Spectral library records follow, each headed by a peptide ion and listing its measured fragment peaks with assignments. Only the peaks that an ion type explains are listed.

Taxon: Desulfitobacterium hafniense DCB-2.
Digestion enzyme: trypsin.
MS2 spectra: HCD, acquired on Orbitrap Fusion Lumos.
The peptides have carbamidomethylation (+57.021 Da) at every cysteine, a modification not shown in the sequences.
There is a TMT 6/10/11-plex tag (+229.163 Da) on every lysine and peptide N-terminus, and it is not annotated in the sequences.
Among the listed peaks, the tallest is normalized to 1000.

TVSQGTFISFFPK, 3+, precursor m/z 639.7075
120.081 842 = imm. F;
207.114 64 = internal-SF-CO;
230.171 194 = cleaved tag;
235.109 41 = internal-SF;
237.170 70 = y2++;
331.220 63 = b1;
376.279 216 = y1;
430.290 142 = b2;
473.332 1000 = y2;
499.312 43 = b3-H2O;
517.322 95 = b3;
617.387 31 = a4;
620.400 140 = y3;
645.381 147 = b4;
702.402 194 = b5;
767.468 47 = y4;
775.455 99 = a6;
785.440 243 = b6-H2O;
803.450 358 = b6;
854.502 103 = y5;
922.523 93 = a7;
932.507 31 = b7-H2O;
950.519 213 = b7;
1132.626 138 = b9-H2O
Certainty: near certain